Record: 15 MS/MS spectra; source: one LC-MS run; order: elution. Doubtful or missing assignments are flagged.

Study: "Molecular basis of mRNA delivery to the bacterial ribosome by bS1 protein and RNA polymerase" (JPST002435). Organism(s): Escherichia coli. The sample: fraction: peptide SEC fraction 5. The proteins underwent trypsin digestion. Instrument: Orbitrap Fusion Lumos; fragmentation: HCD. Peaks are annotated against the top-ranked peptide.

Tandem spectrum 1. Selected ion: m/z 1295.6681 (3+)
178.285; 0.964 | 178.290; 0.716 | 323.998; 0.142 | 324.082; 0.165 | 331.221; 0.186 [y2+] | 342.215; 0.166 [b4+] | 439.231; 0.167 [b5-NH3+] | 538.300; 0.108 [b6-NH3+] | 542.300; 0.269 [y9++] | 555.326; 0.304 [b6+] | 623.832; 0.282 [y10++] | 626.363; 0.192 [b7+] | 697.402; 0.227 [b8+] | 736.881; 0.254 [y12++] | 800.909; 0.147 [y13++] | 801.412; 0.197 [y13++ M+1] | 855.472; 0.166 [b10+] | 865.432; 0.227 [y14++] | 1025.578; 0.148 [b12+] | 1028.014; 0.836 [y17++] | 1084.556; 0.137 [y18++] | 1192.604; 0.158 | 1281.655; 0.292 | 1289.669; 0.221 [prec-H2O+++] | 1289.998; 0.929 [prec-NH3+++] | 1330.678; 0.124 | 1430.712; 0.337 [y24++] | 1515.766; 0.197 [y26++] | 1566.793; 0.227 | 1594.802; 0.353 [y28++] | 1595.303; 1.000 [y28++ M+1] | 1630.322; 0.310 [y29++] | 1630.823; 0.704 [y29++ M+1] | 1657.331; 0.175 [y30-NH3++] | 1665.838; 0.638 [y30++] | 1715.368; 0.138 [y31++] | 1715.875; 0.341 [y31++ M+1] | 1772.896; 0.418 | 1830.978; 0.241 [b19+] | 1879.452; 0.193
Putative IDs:
1) KGGVNVAAGTGISNYINTIPVEEQPEYPGNLELERR, 90%
Elemental formula: C169H270N48O57 | Neutral mass: 3883.982 Da

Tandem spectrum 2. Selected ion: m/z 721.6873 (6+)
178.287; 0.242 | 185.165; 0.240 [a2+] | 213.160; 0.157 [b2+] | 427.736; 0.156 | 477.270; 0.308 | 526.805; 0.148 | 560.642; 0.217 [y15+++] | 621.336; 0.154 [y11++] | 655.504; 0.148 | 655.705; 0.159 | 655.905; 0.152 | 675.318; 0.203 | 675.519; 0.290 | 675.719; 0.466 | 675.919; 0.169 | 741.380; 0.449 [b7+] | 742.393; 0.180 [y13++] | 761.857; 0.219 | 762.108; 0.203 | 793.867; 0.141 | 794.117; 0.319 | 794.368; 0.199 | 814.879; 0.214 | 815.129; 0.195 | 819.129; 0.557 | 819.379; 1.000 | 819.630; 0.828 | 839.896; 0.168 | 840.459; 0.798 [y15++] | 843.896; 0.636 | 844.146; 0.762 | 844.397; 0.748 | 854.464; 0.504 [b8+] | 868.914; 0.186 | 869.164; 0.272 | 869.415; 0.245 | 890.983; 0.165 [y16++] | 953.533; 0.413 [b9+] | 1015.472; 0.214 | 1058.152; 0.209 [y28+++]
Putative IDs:
1) LVDVAQDLVVTEDDC(cam)GTHEGIMM(ox)TPVIEGGDVKEPLRDR, 30%
2) LVDVAQDLVVTEDDC(cam)GTHEGIM(ox)MTPVIEGGDVKEPLRDR, 30%
Same sequence; the site is what is uncertain.
Neutral mass: 4324.080 Da

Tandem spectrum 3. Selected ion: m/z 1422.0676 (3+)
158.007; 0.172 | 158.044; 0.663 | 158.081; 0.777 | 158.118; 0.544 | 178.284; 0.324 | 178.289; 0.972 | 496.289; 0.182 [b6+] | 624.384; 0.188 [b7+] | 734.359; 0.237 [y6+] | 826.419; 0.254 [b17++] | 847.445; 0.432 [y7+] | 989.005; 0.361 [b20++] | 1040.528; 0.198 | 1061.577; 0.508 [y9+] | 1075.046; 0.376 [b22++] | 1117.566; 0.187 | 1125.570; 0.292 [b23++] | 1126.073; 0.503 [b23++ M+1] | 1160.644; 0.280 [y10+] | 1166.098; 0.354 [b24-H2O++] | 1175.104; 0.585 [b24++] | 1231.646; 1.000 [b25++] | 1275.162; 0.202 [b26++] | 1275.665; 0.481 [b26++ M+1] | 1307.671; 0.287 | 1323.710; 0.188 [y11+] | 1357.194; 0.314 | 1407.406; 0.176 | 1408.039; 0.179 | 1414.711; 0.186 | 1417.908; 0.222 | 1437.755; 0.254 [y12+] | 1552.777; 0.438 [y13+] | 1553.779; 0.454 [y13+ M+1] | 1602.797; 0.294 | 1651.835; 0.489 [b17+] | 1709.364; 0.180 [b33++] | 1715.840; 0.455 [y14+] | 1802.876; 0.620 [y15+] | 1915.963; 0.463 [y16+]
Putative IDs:
1) GAKPAAKPQETSVADEAPEVTATVISYDNYVTILDEETLK, 90%
Elemental formula: C187H299N45O68 | Neutral mass: 4263.181 Da

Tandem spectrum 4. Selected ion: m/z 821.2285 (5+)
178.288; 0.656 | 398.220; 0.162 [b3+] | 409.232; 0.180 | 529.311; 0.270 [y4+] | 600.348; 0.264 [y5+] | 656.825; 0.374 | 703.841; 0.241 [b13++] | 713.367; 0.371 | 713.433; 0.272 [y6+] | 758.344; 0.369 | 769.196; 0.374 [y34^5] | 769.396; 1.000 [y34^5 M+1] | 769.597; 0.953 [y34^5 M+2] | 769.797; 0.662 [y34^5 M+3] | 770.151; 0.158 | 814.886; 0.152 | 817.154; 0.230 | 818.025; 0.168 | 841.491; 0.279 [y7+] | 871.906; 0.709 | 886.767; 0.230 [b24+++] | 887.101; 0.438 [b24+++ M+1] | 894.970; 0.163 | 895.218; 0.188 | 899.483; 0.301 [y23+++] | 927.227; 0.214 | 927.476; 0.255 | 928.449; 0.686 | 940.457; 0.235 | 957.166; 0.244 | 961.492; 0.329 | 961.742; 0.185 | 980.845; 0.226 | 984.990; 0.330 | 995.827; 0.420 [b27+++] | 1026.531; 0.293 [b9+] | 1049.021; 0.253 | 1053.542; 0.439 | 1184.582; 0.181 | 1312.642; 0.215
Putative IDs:
1) FLHEASEIVHAGDPDREGQLLVDEVLDYLQLAPEKR, 90%
Elemental formula: C182H285N49O59 | Neutral mass: 4101.106 Da
Apparently also in the isolation window: SLIAGHMTEIMQLLNLDLADDSLM(ox)ETPHR, charge 4, m/z 820.91; its peaks: y3+ 409.23, b9+ 940.46, b10+ 1053.54, b11+ 1184.58, b12+ 1312.64

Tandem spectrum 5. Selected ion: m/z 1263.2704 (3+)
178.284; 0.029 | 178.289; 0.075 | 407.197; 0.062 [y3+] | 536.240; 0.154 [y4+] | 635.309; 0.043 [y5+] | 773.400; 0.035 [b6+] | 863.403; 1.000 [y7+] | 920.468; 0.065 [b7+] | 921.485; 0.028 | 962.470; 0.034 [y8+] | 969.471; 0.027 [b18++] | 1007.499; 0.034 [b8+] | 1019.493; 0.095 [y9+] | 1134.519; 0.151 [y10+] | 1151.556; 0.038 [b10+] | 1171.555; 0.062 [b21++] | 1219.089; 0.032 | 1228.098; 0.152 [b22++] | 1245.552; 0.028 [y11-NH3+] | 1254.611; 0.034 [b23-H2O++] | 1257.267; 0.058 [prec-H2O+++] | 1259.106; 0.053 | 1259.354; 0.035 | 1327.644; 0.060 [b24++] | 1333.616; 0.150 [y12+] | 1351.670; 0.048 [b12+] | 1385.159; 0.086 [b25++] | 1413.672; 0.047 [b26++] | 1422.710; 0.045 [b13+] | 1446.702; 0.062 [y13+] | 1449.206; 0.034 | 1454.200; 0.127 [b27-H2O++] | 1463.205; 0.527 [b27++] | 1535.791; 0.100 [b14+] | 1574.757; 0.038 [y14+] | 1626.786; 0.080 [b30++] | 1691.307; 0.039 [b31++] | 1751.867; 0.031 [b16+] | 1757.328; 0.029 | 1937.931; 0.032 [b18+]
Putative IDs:
1) RITEC(cam)LFSGSLSALSEADFEQLAQDGVPMVEMEK, 99%
Elemental formula: C162H259N41O57S3 | Neutral mass: 3786.789 Da

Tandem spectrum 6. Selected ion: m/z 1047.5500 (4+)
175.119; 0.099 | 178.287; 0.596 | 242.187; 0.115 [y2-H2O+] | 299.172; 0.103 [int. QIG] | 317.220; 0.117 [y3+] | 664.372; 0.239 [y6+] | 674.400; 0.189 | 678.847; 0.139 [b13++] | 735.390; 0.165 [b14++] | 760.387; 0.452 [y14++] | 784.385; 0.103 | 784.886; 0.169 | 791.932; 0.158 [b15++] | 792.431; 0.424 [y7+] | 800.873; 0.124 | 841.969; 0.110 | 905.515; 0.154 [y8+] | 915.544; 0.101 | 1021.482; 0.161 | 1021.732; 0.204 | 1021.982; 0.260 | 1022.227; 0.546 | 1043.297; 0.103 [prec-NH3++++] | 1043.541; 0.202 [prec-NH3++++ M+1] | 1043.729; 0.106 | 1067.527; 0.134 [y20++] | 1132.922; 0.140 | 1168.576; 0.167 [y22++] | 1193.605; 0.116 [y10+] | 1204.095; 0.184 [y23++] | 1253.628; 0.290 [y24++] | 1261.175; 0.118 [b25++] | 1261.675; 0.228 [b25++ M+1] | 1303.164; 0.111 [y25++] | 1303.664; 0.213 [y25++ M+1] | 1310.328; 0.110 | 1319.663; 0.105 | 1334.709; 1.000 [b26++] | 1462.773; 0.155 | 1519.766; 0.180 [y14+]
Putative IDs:
1) AIEMAGIEKDQIGLIVVATTSATHAFPSAAC(cam)QIQSM(ox)LGIK, 90%
Elemental formula: C182H304N48O58S3 | Neutral mass: 4186.171 Da

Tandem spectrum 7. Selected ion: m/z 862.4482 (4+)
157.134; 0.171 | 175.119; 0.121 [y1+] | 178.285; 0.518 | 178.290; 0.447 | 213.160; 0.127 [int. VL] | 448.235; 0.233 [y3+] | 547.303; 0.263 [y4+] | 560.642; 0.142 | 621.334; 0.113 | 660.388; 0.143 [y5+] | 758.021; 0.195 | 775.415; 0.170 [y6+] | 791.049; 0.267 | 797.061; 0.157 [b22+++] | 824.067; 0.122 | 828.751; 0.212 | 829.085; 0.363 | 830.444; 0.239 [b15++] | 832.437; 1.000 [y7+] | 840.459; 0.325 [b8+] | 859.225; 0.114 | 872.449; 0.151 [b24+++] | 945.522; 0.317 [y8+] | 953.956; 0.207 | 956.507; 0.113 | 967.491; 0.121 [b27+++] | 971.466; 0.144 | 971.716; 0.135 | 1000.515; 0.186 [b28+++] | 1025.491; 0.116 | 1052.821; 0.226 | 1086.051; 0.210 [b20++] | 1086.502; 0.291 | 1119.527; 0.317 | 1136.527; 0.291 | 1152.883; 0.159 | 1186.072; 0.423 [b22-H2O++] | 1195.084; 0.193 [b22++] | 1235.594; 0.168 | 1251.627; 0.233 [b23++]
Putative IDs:
1) GKDKPTNVLSFPFEVPPGMEMSLLGDLVIC(cam)R, 90%
Elemental formula: C154H248N38O45S3 | Neutral mass: 3445.764 Da

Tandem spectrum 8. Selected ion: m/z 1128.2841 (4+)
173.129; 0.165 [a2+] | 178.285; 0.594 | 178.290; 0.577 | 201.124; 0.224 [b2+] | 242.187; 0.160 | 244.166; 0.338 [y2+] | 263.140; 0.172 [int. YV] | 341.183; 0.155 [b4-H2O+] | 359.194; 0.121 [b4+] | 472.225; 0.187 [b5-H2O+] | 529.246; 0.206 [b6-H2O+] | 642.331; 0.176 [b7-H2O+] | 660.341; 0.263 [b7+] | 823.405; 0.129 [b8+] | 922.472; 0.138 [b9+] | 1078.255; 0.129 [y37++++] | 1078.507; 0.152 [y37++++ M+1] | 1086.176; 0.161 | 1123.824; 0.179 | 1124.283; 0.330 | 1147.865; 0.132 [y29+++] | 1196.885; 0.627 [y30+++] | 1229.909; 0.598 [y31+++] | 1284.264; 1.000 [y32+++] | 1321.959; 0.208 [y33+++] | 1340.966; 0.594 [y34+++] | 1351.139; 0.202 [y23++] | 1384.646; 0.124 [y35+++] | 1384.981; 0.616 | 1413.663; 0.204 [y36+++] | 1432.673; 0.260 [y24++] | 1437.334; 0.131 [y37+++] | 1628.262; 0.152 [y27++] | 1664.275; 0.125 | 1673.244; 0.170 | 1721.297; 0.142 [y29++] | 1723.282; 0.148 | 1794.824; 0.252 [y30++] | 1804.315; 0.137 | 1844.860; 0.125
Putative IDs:
1) SLASMGIYVFDADYLYELLEEDDRDENSSHDFGKDLIPK, 90%
Elemental formula: C200H297N47O70S | Neutral mass: 4509.107 Da

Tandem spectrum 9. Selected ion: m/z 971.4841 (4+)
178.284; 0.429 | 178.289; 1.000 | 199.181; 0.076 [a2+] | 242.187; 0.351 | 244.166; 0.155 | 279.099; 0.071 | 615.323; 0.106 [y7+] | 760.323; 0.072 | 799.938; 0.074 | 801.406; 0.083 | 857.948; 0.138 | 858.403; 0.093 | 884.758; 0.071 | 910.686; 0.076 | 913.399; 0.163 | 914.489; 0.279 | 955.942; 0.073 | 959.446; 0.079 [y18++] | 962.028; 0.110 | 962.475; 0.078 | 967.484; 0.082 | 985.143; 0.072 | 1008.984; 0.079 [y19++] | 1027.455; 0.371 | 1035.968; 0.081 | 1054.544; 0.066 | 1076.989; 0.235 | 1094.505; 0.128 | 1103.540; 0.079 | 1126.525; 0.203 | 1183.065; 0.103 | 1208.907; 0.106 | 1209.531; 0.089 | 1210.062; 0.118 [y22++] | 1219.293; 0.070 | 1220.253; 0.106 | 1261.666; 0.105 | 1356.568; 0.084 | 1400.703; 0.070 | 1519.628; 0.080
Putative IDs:
1) LIPDEQAIIEQTLC(cam)ELVDEM(ox)SC(cam)HLVLTTGGTGPAR, 60%
Neutral mass: 3881.907 Da

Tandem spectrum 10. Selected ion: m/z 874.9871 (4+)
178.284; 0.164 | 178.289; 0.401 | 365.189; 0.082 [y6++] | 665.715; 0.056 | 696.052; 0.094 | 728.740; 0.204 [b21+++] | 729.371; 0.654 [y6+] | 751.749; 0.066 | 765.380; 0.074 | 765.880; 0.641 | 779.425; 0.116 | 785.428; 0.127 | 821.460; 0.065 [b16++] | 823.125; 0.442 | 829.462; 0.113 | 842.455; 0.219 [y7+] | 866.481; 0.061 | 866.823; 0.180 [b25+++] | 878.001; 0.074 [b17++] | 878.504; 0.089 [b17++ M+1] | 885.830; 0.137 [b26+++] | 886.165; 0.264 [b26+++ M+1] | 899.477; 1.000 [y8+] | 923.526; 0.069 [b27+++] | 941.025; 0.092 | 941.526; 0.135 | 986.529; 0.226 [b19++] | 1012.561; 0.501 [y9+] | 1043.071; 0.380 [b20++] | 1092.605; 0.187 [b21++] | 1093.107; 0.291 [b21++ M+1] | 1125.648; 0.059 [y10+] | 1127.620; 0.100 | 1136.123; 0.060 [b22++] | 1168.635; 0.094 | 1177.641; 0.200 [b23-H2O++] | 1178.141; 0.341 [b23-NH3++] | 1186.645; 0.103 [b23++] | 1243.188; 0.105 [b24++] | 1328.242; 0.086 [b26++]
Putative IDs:
1) DLPQGSRPLLVSHGIALGC(cam)LVSTILGLPAWAER, 90%
Elemental formula: C157H258N44O44S | Neutral mass: 3495.919 Da

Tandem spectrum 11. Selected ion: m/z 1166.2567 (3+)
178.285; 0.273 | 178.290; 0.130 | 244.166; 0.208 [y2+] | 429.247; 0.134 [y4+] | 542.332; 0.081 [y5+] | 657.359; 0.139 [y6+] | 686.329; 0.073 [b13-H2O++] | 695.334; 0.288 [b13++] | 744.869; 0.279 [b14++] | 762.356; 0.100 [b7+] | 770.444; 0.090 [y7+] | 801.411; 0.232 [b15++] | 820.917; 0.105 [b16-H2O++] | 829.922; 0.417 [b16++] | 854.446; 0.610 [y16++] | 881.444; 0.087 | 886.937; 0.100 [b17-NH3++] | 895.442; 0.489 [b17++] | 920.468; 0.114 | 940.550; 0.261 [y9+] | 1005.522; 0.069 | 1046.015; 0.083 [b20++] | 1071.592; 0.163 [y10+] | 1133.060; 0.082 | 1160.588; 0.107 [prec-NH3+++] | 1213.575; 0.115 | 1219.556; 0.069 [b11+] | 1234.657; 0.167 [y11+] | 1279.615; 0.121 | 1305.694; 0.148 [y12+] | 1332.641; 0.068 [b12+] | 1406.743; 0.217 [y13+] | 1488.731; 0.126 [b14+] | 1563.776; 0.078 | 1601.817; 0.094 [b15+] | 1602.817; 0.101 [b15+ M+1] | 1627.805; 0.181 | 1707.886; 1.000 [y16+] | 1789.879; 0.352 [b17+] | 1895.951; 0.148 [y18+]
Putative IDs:
1) LGDHPQNPSWSLGVLGMPGFTAYMGLLDIGQPK, 99%
Elemental formula: C159H242N40O45S2 | Neutral mass: 3495.748 Da

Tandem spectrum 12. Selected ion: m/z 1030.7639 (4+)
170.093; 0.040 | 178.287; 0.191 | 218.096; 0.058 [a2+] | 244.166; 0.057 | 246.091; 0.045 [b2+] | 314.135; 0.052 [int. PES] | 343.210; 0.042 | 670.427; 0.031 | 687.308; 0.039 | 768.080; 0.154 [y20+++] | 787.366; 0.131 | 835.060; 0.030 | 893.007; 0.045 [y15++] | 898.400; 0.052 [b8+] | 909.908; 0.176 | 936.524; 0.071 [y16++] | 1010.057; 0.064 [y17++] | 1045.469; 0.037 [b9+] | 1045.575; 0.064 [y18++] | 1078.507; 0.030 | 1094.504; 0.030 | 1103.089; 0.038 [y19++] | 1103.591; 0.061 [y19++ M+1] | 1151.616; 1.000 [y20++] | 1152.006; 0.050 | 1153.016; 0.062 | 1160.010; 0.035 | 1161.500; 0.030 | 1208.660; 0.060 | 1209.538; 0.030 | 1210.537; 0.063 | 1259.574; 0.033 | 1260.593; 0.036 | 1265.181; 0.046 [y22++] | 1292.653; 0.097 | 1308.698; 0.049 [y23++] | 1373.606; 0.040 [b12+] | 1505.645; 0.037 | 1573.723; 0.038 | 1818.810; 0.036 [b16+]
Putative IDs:
1) NMPESPEIFEQAMSNLPDAFSPQLLFLDADRNTLIR, 90%
Elemental formula: C182H283N47O58S2 | Neutral mass: 4119.026 Da

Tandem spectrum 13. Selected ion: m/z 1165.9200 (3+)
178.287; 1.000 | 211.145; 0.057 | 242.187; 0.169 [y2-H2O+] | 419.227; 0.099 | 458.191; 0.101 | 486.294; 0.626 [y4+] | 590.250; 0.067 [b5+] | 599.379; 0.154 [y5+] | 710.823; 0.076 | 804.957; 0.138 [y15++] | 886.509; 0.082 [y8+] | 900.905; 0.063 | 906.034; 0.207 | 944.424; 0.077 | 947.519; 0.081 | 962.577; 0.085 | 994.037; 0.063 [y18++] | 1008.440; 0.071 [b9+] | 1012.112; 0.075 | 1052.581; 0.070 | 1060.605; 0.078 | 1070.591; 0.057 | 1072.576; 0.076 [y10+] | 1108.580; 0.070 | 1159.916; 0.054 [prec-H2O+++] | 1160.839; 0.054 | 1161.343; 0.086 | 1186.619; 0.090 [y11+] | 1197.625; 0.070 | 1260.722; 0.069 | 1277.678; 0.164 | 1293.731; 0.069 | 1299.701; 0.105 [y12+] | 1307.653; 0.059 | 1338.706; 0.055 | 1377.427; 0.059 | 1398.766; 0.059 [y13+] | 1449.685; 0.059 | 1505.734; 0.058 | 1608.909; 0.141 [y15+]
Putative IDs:
1) ITDEMLM(ox)SASETLAQYSPLVLNGEGMVLPELK, 85%
2) ITDEM(ox)LMSASETLAQYSPLVLNGEGMVLPELK, 5%
Same sequence; the site is what is uncertain.
Elemental formula: C152H251N35O52S3 | Neutral mass: 3494.738 Da

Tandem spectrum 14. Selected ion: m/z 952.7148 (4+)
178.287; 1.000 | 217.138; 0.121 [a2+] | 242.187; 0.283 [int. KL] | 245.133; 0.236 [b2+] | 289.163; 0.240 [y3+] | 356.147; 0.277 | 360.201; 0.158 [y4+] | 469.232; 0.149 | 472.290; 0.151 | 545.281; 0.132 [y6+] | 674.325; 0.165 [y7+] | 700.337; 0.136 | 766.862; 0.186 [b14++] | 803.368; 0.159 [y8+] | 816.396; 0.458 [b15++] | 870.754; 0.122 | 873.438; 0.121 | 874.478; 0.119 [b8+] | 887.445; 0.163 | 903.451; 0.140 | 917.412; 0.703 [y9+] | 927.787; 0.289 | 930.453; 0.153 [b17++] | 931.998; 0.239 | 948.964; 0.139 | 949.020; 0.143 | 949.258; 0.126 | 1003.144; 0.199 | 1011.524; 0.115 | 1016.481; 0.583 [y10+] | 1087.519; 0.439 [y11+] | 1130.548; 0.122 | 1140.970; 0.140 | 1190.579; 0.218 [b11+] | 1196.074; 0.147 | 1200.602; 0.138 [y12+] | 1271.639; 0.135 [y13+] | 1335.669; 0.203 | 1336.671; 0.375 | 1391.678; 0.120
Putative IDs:
1) MLVSSDKLSNDPMNVIDWVNMFALAVNEENAAGGR, 90%
Elemental formula: C163H259N45O54S3 | Neutral mass: 3806.830 Da

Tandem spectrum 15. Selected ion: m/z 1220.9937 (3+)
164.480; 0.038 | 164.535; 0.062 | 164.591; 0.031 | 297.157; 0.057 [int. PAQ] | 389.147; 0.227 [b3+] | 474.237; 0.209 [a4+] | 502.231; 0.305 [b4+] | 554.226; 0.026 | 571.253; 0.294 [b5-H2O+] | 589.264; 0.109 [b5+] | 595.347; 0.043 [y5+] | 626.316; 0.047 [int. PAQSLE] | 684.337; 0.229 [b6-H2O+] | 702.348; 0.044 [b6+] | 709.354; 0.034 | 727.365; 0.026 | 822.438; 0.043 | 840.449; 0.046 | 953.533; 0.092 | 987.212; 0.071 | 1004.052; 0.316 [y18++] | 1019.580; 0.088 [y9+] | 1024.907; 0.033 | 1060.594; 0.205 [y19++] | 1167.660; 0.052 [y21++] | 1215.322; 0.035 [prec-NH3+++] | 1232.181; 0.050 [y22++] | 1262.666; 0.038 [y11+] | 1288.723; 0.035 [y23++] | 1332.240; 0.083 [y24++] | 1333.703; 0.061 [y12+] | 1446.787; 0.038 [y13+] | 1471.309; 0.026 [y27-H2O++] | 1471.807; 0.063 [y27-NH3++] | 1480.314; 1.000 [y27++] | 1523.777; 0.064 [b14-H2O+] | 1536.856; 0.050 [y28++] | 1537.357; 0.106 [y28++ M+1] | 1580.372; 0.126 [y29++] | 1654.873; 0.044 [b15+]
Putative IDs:
1) (pyro)-QYNISLPAQSLETLIPHVQVIANEPDLVSFLTK, 90%
Elemental formula: C168H266N40O51 | Neutral mass: 3659.959 Da